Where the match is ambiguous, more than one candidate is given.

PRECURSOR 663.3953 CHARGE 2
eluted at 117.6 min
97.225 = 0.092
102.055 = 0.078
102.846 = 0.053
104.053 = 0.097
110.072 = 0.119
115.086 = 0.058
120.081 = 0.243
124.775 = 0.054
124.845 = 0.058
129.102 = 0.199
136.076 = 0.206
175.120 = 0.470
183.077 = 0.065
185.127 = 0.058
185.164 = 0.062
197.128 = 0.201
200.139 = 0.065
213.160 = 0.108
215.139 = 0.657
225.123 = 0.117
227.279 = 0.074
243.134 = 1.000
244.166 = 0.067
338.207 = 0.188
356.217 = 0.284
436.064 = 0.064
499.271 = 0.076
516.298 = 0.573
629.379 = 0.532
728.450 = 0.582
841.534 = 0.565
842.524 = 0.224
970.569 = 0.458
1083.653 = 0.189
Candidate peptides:
1. ELLELVLPMLR [99%]
PTMs: none
Calculated mass: 1324.7788 Da
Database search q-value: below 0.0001
Protein: Thioesterase domain protein (MXAN_3486, Q1D6P2)
Observed mass: 1324.776 Da
Ions assigned:
97.225 = 0.092 <?>
102.055 = 0.078 <a1>
102.846 = 0.053 <?>
104.053 = 0.097 <M immonium>
110.072 = 0.119 <?>
115.086 = 0.058 <?>
120.081 = 0.243 <?>
124.775 = 0.054 <?>
124.845 = 0.058 <?>
129.102 = 0.199 <?>
136.076 = 0.206 <?>
175.120 = 0.470 <y1>
183.077 = 0.065 <?>
185.127 = 0.058 <?>
185.164 = 0.062 <int(LV-28)>
197.128 = 0.201 <?>
200.139 = 0.065 <?>
213.160 = 0.108 <int(LV)>
215.139 = 0.657 <a2>
225.123 = 0.117 <b2-18>
227.279 = 0.074 <?>
243.134 = 1.000 <b2>
244.166 = 0.067 <?>
338.207 = 0.188 <b3-18>
356.217 = 0.284 <b3>
436.064 = 0.064 <?>
499.271 = 0.076 <y4-17>
516.298 = 0.573 <y4>
629.379 = 0.532 <y5>
728.450 = 0.582 <y6>
841.534 = 0.565 <y7>
842.524 = 0.224 <?>
970.569 = 0.458 <y8>
1083.653 = 0.189 <y9>

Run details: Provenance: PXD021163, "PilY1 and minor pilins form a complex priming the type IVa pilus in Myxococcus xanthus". The biological source of the sample is Myxococcus xanthus DK 1622. Recorded for this sample: strain: DK1622 derivative. Digest: trypsin. Data were collected on Q Exactive.